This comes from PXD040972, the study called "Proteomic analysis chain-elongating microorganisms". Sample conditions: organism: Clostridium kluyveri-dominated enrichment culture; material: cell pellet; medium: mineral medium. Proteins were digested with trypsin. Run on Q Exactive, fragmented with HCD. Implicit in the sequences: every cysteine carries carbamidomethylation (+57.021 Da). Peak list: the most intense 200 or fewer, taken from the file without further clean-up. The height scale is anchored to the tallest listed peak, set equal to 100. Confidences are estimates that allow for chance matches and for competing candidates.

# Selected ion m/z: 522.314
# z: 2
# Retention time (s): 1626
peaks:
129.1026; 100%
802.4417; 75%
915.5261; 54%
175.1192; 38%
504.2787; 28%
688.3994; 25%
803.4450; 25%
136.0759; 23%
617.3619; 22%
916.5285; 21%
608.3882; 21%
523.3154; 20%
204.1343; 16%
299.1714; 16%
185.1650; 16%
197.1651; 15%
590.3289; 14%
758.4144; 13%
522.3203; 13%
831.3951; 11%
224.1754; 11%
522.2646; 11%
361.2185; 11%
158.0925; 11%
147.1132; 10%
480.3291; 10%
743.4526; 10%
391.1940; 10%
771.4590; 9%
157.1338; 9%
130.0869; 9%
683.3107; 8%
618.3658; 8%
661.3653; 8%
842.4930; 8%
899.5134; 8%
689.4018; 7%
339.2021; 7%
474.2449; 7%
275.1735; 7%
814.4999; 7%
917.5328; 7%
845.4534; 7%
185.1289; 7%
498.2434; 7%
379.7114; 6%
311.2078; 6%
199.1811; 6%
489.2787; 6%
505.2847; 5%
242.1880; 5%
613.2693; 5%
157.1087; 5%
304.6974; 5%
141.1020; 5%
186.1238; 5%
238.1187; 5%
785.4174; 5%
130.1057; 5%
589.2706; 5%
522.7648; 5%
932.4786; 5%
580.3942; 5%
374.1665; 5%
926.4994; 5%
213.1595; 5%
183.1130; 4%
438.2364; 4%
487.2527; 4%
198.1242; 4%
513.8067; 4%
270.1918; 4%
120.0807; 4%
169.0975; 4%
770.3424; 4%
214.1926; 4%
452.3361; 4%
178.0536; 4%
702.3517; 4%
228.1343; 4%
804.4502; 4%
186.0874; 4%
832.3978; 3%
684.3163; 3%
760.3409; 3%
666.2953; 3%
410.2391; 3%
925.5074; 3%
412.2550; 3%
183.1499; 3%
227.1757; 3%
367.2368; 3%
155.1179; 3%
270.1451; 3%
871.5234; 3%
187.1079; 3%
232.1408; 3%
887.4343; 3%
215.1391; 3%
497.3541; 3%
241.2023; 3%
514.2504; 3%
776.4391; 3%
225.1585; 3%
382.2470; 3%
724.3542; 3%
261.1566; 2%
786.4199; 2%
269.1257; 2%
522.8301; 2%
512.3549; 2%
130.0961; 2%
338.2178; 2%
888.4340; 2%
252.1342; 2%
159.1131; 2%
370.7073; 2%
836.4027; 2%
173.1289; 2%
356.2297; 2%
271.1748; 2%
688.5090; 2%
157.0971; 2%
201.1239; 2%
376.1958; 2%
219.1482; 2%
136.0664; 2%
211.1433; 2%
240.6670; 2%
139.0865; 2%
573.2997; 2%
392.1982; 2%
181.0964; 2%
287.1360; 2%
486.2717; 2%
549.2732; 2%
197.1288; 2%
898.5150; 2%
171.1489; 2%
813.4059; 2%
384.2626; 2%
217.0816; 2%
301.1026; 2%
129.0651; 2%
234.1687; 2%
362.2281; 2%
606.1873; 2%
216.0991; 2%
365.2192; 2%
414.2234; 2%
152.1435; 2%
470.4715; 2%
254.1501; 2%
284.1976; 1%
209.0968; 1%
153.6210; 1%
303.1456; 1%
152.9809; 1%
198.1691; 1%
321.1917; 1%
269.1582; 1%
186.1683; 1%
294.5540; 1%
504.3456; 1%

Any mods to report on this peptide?
No, none.

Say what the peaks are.
y1-H2O at 157.1087; y1-NH3 at 158.0925; y1 at 175.1192; a2 at 214.1926; b2-H2O at 224.1754; b2-NH3 at 225.1585; b2 at 242.1880; y2-NH3 at 287.1360; LNA internal at 299.1714; b3-H2O at 338.2178; b3-NH3 at 339.2021; b3 at 356.2297; b7-NH3 2+ at 362.2281; y3-NH3 at 374.1665; y3 at 391.1940; y3 iso1 at 392.1982; b4-NH3 at 410.2391; LNAI internal at 412.2550; y4-H2O at 486.2717; y4-NH3 at 487.2527; y4 at 504.2787; y4 iso1 at 505.2847; precursor-NH3 2+ at 513.8067; y5 at 617.3619; y5 iso1 at 618.3658; y6 at 688.3994; y6 iso1 at 689.4018; y7-NH3 at 785.4174; y7-NH3 iso1 at 786.4199; y7 at 802.4417; y7 iso1 at 803.4450; y7 iso2 at 804.4502; y8 at 915.5261; y8 iso1 at 916.5285; y8 iso2 at 917.5328

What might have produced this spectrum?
{"KLNAIISER": "99%"}
Likely interfering peptide: RIPIQYAGK, charge 2, m/z 523.31; its peaks: y1 at 147.1132; y2 at 204.1343; b2 at 270.1918; y3 at 275.1735; y4 at 438.2364; b4 at 480.3291; b5 at 608.3882; b7 at 842.4930; b8 at 899.5134